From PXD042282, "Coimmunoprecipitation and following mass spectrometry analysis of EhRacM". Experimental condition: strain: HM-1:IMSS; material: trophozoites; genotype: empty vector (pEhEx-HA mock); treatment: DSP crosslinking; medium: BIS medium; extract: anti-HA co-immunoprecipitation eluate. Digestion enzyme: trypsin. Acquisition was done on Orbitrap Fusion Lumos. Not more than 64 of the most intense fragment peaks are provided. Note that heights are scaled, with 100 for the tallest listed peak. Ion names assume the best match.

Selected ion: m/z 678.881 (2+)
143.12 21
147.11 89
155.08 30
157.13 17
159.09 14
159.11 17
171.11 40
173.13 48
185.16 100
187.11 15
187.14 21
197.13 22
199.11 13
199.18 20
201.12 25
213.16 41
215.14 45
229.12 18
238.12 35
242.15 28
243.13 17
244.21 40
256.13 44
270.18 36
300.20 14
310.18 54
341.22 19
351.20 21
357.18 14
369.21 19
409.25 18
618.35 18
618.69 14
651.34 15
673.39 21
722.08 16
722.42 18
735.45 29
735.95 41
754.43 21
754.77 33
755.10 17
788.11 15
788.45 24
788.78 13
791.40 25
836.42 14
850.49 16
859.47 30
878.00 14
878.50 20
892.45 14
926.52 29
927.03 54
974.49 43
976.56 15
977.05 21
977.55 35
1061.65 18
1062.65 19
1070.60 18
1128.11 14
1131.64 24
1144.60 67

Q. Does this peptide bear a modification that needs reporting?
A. No modifications to list.

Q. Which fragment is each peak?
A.
185.16  a2
147.11  y1
1144.60  y10
974.49  y8
213.16  b2
270.18  b3
859.47  y7
673.39  y6
159.09  Imm-W
357.18  int(DQL)

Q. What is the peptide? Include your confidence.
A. IVGIDWGDQLIK
Confidence: firm

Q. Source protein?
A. Heat shock protein 70 (EHI_060390, C4M6J4), residues 14 to 25.

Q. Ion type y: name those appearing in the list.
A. y1, y6, y7, y8 and y10.